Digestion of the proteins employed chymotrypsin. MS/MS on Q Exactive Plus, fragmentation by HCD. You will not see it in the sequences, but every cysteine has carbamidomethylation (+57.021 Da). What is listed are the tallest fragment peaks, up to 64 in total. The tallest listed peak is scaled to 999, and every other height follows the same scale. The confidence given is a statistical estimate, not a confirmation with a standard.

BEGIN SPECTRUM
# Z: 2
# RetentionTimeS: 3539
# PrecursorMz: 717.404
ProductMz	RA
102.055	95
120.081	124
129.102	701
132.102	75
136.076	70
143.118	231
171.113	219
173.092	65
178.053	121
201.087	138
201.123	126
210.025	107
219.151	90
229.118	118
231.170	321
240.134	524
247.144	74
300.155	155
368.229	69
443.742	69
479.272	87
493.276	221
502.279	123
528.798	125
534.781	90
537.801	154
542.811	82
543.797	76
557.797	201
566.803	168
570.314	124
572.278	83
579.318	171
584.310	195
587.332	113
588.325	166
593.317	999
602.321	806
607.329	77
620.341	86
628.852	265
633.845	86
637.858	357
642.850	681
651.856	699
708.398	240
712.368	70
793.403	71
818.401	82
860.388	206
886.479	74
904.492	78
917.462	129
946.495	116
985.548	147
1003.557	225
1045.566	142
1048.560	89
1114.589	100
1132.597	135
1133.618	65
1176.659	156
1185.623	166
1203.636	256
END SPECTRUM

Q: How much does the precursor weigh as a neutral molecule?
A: Mass (neutral) 1432.793 Da, computed as (m/z − 1.00728) × 2.

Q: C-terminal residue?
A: Leucine or isoleucine, i.e. L/I.

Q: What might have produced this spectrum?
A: EKKGGKEFVEAVL (0.99)

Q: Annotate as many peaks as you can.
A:
a1: 102.055
F immonium: 120.081
y1: 132.102
int(AV-CO): 143.118
int(AV): 171.113
int(EA-CO): 173.092
int(EA): 201.087
int(VE-CO): 201.123
int(FV-CO): 219.151
int(VE): 229.118
y2: 231.170
b2-H2O: 240.134
int(FV): 247.144
int(VEA): 300.155
b3-H2O: 368.229
b8-H2O²⁺: 443.742
b9-H2O²⁺: 493.276
b9²⁺: 502.279
b10-H2O²⁺: 557.797
b10²⁺: 566.803
b11-H2O²⁺: 593.317
b11²⁺: 602.321
b12-H2O²⁺: 642.850
b12²⁺: 651.856
precursor-H2O²⁺: 708.398
b8-H2O: 886.479
b8: 904.492
b9-H2O: 985.548
b9: 1003.557
y10: 1048.560
b10-H2O: 1114.589
b10: 1132.597
y11: 1176.659
b11-H2O: 1185.623
b11: 1203.636